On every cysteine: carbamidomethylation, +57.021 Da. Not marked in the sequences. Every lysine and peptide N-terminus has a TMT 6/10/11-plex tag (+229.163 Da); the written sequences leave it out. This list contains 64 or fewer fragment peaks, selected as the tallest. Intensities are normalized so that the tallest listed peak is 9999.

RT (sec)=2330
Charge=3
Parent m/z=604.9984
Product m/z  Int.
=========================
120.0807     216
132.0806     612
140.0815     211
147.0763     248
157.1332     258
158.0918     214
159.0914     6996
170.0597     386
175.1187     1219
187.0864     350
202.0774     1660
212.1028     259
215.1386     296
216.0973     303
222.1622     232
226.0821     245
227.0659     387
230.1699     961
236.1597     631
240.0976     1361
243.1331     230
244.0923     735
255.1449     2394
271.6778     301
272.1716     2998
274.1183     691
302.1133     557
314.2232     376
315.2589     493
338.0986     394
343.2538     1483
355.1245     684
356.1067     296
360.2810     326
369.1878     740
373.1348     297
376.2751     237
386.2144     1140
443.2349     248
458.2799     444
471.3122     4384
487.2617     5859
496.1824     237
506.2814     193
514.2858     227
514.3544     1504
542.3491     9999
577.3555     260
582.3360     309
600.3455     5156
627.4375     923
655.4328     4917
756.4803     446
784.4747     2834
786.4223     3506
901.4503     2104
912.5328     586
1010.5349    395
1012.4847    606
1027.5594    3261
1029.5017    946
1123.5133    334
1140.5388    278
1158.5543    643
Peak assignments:
- 175.1187: y1 +R
- 272.1716: y2 +P
- 386.2144: y3 +N
- 487.2617: y4 +T
- 600.3455: y5 +L
- 786.4223: y6 +W
- 901.4503: y7 +D
- 1029.5017: y8 +Q
- 1158.5543: y9 +E
- 343.2538: b1 +I
- 471.3122: b2 +Q
- 542.3491: b3 +A
- 655.4328: b4 +I
- 784.4747: b5 +E
- 912.5328: b6 +Q
- 1027.5594: b7 +D
- 158.0918: y1-17
- 255.1449: y2-17
- 369.1878: y3-17
- 582.3360: y5-18
- 1012.4847: y8-17
- 1140.5388: y9-18
- 1010.5349: b7-17
- 315.2589: a1
- 514.3544: a3
- 627.4375: a4
- 756.4803: a5
- 212.1028: int NP
- 215.1386: int LT
- 216.0973: int TN
- 243.1331: int IE
- 244.0923: int QD
- 274.1183: int DW-28
- 302.1133: int DW
- 355.1245: int EQD-18
- 373.1348: int EQD
- 159.0914: W immonium
- 230.1699: whole tag
Peptide matches:
* IQAIEQDWLTNPR	high
Modifications: only the fixed ones
Calculated monoisotopic mass: 1811.9733 Da
Explained intensity: 87%
Cleavages seen: 12 of 12
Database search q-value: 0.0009
Protein: Isocitrate lyase (aceA, A0AAD0YW97)
Protein positions: 8-20
Order not fixed by the main ion series: none

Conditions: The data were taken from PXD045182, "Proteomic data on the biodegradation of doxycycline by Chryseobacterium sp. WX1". Sample from Chryseobacterium sp. P567. Recorded for this sample: strain: WX1; material: cells; time: 24 h; medium: doxycycline degradation medium. The protease used was trypsin. Instrument: Orbitrap Exploris 480, HCD.